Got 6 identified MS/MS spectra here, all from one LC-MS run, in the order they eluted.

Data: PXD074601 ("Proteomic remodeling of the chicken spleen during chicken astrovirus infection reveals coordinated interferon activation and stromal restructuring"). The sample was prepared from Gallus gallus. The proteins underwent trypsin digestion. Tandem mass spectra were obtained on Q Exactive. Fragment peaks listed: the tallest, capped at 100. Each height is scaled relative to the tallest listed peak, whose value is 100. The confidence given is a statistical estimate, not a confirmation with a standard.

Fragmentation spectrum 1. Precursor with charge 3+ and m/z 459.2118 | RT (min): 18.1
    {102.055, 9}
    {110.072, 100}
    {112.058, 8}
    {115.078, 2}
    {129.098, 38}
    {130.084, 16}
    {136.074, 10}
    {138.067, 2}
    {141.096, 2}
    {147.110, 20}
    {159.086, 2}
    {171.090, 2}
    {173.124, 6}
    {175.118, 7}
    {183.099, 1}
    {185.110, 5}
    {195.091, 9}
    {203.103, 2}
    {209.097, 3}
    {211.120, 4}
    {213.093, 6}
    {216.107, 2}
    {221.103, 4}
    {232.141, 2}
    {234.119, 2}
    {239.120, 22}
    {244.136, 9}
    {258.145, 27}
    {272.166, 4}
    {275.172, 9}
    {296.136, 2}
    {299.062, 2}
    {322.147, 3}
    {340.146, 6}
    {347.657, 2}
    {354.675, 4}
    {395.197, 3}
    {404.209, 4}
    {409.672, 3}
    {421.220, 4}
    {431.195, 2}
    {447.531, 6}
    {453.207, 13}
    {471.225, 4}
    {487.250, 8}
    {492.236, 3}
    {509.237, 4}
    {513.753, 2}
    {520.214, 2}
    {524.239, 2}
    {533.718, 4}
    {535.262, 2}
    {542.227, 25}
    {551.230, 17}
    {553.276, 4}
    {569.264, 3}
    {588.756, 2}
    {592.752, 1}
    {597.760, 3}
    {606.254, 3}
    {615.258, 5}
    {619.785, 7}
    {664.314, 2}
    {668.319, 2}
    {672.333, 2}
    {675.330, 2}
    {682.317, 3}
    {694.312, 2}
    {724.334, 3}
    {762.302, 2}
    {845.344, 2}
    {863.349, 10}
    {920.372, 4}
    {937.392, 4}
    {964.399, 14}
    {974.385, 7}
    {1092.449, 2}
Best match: HTTVNENAPDQK, carrying a sodium ion in place of a proton (+21.982 Da) at an undetermined site
Reliability: very likely
Measured neutral mass: 1374.614 Da
Peak annotations: 147.110 -> y1+ | 275.172 -> y2+ | 509.237 -> y4+ | 694.312 -> y6+ | 347.657 -> y6++ | 937.392 -> y8+ | 569.264 -> y10++ | 619.785 -> y11++ | 553.276 -> b5+ | 682.317 -> b6+ | 551.230 -> b10++ | 615.258 -> b11++ | 130.084 -> y1-NH3+ | 258.145 -> y2-NH3+ | 920.372 -> y8-NH3+ | 221.103 -> b2-H2O+ | 322.147 -> b3-H2O+ | 421.220 -> b4-H2O+ | 535.262 -> b5-H2O+ | 664.314 -> b6-H2O+ | 542.227 -> b10-H2O++ | 606.254 -> b11-H2O++ | 211.120 -> a2+ | 453.207 -> precursor-H2O+++ | 203.103 -> int(TT) | 102.055 -> immonium E | 110.072 -> immonium H

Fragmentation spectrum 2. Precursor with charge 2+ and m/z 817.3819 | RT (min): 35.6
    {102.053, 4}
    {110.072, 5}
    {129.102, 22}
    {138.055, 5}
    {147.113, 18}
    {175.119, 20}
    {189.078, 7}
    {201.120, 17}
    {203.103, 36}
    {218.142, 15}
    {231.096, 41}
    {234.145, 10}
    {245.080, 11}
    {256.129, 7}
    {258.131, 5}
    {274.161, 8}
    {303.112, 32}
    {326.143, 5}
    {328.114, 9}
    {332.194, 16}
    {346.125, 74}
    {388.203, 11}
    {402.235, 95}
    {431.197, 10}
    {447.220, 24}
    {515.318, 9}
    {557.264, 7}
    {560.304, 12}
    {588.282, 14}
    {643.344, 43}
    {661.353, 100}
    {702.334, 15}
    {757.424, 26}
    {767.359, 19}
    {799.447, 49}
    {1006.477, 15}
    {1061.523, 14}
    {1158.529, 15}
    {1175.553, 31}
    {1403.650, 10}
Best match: TEDLNDEEKLN(+0.98)NAK
Reliability: near certain
PTMs: deamidation on N11
Elemental formula: C66H108N18O30
Backbone bonds with an ion: 8 of 13
Taxon: Gallus gallus
Measured neutral mass: 1632.749 Da
Peak annotations: 147.113 -> y1+ | 332.194 -> y3+ | 447.220 -> y4+ | 560.304 -> y5+ | 1061.523 -> y9+ | 1175.553 -> y10+ | 588.282 -> y10++ | 1403.650 -> y12+ | 702.334 -> y12++ | 231.096 -> b2+ | 346.125 -> b3+ | 129.102 -> y1-H2O+ | 201.120 -> y2-NH3+ | 1158.529 -> y10-NH3+ | 328.114 -> b3-H2O+ | 203.103 -> a2+

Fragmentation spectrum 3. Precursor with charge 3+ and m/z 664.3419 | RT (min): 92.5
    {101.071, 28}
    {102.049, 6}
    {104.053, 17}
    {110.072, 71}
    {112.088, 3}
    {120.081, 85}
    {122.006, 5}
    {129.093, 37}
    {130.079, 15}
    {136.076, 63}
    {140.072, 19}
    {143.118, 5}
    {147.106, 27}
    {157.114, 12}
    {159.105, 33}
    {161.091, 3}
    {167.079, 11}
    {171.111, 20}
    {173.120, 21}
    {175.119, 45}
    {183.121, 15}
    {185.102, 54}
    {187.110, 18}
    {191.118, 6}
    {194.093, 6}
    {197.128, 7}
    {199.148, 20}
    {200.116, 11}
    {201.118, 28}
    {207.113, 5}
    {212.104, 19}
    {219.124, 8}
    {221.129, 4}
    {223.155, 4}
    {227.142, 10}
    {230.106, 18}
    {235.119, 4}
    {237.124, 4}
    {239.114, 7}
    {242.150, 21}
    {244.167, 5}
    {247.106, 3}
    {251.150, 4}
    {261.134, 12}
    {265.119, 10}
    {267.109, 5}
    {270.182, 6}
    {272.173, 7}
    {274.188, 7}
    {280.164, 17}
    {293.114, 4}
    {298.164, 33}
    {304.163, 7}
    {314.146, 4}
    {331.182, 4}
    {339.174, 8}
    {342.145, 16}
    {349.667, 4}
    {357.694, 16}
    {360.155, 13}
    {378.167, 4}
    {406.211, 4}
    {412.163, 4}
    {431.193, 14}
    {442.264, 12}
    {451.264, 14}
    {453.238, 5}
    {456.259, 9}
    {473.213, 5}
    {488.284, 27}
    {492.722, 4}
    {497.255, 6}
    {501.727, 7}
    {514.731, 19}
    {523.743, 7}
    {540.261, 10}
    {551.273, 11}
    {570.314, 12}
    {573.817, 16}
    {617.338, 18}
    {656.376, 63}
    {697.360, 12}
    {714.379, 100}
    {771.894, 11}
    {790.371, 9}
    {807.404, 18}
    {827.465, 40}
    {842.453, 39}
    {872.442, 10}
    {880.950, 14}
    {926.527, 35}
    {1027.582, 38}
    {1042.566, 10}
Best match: QTFAYTNHTVLPEALER via the M+1 peak
Reliability: very likely
PTMs: none
Elemental formula: C89H136N24O28
Backbone bonds with an ion: 9 of 16
Measured neutral mass: 1990.004 Da (M+1 peak)
Peak annotations: 175.119 -> y1+ | 304.163 -> y2+ | 488.284 -> y4+ | 714.379 -> y6+ | 357.694 -> y6++ | 827.465 -> y7+ | 926.527 -> y8+ | 1027.582 -> y9+ | 771.894 -> y13++ | 880.950 -> y15++ | 697.360 -> y6-NH3+ | 573.817 -> y10-H2O++ | 872.442 -> y15-NH3++ | 212.104 -> b2-H2O+ | 360.155 -> b3-NH3+ | 431.193 -> b4-NH3+ | 473.213 -> b8-H2O++ | 523.743 -> b9-H2O++ | 101.071 -> a1+ | 237.124 -> int(YT-CO) | 239.114 -> int(HT) | 247.106 -> int(YT-H2O) | 265.119 -> int(YT) | 451.264 -> int(HTVL) | 110.072 -> immonium H | 112.088 -> immonium R-NH3 | 120.081 -> immonium F | 136.076 -> immonium Y

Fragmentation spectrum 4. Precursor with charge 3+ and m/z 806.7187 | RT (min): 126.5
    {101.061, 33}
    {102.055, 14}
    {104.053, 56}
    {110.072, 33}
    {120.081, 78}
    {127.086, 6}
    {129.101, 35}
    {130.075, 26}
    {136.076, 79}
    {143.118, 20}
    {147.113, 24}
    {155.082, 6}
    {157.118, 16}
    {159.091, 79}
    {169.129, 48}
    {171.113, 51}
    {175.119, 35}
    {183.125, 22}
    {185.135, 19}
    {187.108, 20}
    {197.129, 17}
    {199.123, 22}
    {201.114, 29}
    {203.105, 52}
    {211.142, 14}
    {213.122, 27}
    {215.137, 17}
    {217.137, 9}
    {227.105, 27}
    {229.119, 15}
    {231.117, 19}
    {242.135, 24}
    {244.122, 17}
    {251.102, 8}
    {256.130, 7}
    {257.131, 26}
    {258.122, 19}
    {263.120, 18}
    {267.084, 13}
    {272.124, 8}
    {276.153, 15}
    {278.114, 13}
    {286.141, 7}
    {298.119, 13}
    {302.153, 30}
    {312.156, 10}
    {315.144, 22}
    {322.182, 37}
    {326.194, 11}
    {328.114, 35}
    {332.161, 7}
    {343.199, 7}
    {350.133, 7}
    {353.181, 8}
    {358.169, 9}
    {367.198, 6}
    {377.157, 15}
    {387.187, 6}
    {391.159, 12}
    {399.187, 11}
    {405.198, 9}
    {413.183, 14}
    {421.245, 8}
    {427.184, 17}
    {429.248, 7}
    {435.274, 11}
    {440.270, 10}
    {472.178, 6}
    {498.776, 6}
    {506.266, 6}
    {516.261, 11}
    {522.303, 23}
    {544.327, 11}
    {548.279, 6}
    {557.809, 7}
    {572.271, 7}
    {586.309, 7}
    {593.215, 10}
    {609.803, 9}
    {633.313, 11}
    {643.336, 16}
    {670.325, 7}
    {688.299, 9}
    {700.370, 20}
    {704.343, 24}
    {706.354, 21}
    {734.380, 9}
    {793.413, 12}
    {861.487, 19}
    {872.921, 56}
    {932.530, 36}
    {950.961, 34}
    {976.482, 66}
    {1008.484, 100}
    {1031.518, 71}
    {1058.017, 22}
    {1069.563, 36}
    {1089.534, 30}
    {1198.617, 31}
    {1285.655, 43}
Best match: SDFDQLPDDVPVSANIADIEEK via the M+1 peak
Reliability: very likely
PTMs: none
Elemental formula: C104H161N25O41
Backbone bonds with an ion: 9 of 21
Taxon: Gallus gallus
Measured neutral mass: 2417.134 Da (M+1 peak)
Peak annotations: 147.113 -> y1+ | 276.153 -> y2+ | 405.198 -> y3+ | 203.105 -> y3++ | 633.313 -> y5+ | 704.343 -> y6+ | 1089.534 -> y10+ | 1285.655 -> y12+ | 643.336 -> y12++ | 350.133 -> b3+ | 593.215 -> b5+ | 129.101 -> y1-H2O+ | 387.187 -> y3-H2O+ | 688.299 -> b6-H2O+ | 102.055 -> immonium E | 120.081 -> immonium F

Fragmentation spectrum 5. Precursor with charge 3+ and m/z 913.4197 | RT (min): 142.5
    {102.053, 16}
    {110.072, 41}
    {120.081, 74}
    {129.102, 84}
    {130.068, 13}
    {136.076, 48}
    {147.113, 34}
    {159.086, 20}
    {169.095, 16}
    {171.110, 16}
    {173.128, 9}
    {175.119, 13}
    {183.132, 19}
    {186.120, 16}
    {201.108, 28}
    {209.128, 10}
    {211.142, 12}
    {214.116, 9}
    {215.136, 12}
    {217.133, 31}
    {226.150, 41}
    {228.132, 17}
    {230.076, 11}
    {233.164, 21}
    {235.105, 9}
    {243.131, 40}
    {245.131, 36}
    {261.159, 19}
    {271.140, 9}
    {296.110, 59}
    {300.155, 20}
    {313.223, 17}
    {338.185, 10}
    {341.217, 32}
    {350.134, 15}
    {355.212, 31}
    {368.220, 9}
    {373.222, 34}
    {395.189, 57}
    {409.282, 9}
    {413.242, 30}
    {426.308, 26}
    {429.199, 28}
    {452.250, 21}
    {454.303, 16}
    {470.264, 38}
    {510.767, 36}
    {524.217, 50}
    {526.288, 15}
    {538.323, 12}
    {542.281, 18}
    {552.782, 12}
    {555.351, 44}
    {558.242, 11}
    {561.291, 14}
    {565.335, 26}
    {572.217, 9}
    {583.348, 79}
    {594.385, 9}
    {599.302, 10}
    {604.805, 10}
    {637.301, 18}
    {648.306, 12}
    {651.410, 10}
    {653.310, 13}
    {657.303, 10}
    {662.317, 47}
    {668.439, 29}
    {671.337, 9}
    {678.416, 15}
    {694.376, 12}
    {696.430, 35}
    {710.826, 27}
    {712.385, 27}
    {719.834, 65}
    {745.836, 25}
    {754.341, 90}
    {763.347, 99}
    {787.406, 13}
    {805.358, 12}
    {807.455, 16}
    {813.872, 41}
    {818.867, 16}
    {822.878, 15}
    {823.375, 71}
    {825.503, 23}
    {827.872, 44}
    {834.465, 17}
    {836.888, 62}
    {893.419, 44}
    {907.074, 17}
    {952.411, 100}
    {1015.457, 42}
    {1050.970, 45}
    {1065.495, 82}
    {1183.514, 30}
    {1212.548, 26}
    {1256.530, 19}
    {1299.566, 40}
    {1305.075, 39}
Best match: KPFPINHGETSDDSFLEDAIEVC(+45.99)K via the M+1 peak
Reliability: near certain
PTMs: methylthio (MMTS) blocking on C23
Elemental formula: C119H181N29O41S2
Backbone bonds with an ion: 18 of 23
Measured neutral mass: 2737.237 Da (M+1 peak)
Peak annotations: 147.113 -> y1+ | 296.110 -> y2+ | 524.217 -> y4+ | 637.301 -> y5+ | 823.375 -> y7+ | 952.411 -> y8+ | 1065.495 -> y9+ | 1212.548 -> y10+ | 1256.530 -> y22++ | 1305.075 -> y23++ | 373.222 -> b3+ | 834.465 -> b7+ | 510.767 -> b9++ | 561.291 -> b10++ | 604.805 -> b11++ | 662.317 -> b12++ | 719.834 -> b13++ | 763.347 -> b14++ | 836.888 -> b15++ | 893.419 -> b16++ | 1015.457 -> b18++ | 1050.970 -> b19++ | 129.102 -> y1-H2O+ | 805.358 -> y7-H2O+ | 209.128 -> b2-NH3+ | 355.212 -> b3-H2O+ | 552.782 -> b10-NH3++ | 653.310 -> b12-H2O++ | 710.826 -> b13-H2O++ | 754.341 -> b14-H2O++ | 827.872 -> b15-H2O++ | 907.074 -> precursor-H2O+++ | 211.142 -> int(PI) | 215.136 -> int(LE-CO) | 228.132 -> int(IN) | 233.164 -> int(FL-CO) | 235.105 -> int(SF) | 243.131 -> int(LE) | 261.159 -> int(FL) | 300.155 -> int(DAI) | 350.134 -> int(DSF) | 413.242 -> int(AIEV) | 429.199 -> int(LEDA) | 648.306 -> int(PINHGE) | 110.072 -> immonium H | 120.081 -> immonium F

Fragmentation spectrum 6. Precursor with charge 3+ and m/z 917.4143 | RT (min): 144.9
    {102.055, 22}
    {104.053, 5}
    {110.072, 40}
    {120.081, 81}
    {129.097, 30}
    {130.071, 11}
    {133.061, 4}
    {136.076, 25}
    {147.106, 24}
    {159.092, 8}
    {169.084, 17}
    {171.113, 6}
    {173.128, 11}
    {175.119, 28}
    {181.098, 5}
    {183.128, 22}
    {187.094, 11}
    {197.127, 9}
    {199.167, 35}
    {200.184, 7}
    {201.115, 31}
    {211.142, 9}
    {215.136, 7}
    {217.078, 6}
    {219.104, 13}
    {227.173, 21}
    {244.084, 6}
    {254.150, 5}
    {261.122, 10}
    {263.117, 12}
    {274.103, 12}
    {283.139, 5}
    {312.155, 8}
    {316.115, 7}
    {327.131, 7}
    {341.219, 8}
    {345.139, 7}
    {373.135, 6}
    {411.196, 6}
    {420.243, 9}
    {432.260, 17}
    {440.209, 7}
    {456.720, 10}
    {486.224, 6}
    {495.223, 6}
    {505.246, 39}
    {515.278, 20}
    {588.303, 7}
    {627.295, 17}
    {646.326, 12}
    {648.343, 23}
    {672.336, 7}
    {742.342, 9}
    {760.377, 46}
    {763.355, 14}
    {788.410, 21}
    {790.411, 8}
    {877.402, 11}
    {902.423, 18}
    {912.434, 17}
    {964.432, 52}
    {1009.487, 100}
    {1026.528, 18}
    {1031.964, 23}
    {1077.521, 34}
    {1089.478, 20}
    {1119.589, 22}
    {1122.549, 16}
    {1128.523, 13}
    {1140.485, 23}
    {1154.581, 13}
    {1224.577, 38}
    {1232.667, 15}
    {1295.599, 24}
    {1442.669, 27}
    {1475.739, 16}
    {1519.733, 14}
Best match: LSEGANN(+0.98)GSDFDVFAFISNDTDKER via the M+1 peak
Reliability: very likely
PTMs: deamidation on N7
Elemental formula: C117H173N31O46
Backbone bonds with an ion: 13 of 24
Measured neutral mass: 2749.221 Da (M+1 peak)
Peak annotations: 175.119 -> y1+ | 432.260 -> y3+ | 648.343 -> y5+ | 763.355 -> y6+ | 877.402 -> y7+ | 964.432 -> y8+ | 1077.521 -> y9+ | 1224.577 -> y10+ | 1295.599 -> y11+ | 1442.669 -> y12+ | 902.423 -> y15++ | 1031.964 -> y18++ | 1089.478 -> y19++ | 312.155 -> b3-H2O+ | 440.209 -> b5-H2O+ | 173.128 -> a2+ | 274.103 -> int(SEG) | 345.139 -> int(SEGA) | 102.055 -> immonium E | 120.081 -> immonium F